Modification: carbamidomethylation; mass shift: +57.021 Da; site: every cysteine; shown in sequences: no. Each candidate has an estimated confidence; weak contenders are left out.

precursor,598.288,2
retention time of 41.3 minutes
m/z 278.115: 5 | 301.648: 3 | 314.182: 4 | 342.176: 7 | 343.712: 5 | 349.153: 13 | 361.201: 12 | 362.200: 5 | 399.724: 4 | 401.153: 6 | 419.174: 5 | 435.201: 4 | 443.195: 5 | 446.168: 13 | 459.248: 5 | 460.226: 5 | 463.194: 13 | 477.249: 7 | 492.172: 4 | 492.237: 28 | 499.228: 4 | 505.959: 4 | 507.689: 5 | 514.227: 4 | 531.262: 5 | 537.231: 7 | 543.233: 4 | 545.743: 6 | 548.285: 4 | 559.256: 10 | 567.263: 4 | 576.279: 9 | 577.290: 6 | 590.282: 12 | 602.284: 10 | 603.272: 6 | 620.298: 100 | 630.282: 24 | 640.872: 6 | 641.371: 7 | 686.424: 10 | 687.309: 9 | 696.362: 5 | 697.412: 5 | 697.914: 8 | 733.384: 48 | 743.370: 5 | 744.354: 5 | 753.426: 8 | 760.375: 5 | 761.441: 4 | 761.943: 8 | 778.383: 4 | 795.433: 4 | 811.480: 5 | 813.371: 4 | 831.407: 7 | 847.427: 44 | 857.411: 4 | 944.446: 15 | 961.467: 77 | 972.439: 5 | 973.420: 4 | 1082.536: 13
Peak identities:
| m/z | ion |
|---|---|
| 361.201 | y2 +WR |
| 492.237 | y3 +M |
| 620.298 | y4 +Q |
| 733.384 | y5 +I |
| 847.427 | y6 +N |
| 961.467 | y7 +N |
| 349.153 | b3 +AYN |
| 463.194 | b4 +N |
| 576.279 | b5 +I |
| 602.284 | y4-H2O |
| 603.272 | y4-NH3 |
| 944.446 | y7-NH3 |
| 446.168 | b4-NH3 |
| 559.256 | b5-NH3 |
| 687.309 | b6-NH3 |
| 435.201 | a4 |
| 548.285 | a5 |
| 278.115 | int(YN) |
| 342.176 | int(NNI) |
Plausible peptides:
  AYNNIQMWR	0.99
Chemical formula: C53H78N16O14S; Theoretical neutral mass: 1194.5604 Da; Cleavages seen: 6 of 8; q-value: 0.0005; Order not fixed by the main ion series: A1-Y2, W8-R9

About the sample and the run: Sample from Adineta vaga. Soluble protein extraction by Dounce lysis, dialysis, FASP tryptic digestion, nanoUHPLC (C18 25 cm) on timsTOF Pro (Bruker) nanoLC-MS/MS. Recorded for this sample: material: whole animal soluble protein extract. Protease for the digest: trypsin. Measurements were performed with timsTOF Pro as the instrument.